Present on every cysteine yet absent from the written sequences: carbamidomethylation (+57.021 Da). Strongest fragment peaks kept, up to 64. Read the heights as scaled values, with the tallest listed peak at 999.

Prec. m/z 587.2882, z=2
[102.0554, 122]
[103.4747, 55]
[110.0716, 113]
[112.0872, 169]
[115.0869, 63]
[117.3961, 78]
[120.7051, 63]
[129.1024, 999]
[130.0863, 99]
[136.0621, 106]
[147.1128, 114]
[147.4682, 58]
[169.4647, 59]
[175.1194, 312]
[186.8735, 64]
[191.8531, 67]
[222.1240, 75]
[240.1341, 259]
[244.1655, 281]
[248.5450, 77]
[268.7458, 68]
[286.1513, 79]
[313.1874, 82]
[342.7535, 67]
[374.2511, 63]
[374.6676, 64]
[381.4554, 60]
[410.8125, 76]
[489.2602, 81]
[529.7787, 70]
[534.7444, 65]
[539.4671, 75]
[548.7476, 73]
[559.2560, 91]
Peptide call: unassigned

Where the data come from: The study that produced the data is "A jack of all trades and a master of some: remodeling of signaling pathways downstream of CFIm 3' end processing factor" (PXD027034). Origin (species): Homo sapiens. Sample conditions: material: cultured cells (cell line). Source instrument: Q Exactive HF.